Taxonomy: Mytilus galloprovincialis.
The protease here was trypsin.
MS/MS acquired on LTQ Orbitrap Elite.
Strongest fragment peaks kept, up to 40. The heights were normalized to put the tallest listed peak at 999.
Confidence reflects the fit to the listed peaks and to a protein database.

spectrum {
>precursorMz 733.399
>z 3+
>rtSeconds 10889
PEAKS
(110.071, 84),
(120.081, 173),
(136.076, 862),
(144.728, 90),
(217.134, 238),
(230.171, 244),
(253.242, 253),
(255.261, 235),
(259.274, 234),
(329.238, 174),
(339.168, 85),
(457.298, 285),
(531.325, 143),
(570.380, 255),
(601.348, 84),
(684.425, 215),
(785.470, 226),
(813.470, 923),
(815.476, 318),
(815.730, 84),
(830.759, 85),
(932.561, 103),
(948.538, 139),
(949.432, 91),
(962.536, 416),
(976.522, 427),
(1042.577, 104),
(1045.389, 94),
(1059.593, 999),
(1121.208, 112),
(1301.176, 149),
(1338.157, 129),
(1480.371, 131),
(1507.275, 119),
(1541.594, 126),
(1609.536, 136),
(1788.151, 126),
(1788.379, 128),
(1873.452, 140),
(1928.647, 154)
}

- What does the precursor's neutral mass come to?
  Neutral mass: 2197.175 Da; formula: (m/z − 1.00728) × 3.

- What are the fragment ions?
  531.325 [y_5]; 815.476 [y_8]; 962.536 [y_9]; 1059.593 [y_10]; 329.238 [b_1]; 457.298 [b_2]; 570.380 [b_3]; 684.425 [b_4]; 813.470 [b_5]; 976.522 [b_6]; 1042.577 [y_10-NH3]; 785.470 [a_5]; 948.538 [a_6]; 120.081 [imm(F)]; 136.076 [imm(Y)]; 230.171 [cleaved tag]

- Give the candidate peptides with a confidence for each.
  [+229.1629]-VQINEYYPFGQVVASVR, confident

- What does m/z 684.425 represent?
  The peak at m/z 684.425 comes from b_4, that is, the first 4 residues (VQIN), charge 1+.